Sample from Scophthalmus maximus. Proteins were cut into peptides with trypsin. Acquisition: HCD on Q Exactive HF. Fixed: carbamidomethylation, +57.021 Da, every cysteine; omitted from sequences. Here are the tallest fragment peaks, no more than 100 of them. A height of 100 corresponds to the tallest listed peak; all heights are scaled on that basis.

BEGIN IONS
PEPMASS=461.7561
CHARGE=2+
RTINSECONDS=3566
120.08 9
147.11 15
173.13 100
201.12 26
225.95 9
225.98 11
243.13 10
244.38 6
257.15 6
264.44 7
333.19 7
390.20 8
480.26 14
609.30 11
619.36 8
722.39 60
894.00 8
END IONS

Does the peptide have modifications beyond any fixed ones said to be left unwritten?
No modification to report.

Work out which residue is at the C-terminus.
Lysine [K].

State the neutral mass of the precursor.
921.498 Da, from (m/z − 1.00728) × 2.

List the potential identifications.
SLLEFWK
Estimated confidence: very high

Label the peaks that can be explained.
120.08 -> imm(F); 147.11 -> y1; 173.13 -> a2; 201.12 -> b2; 243.13 -> int. LE; 333.19 -> y2; 480.26 -> y3; 609.30 -> y4; 722.39 -> y5

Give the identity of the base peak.
The ion observed at m/z 173.13 is a2. It represents the first 2 residues (SL), charge 1+, minus CO.

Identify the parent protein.
UBR-type domain-containing protein (ubr4, A0A8D3E233), residues 3098 to 3104 (shared; other genes: 2).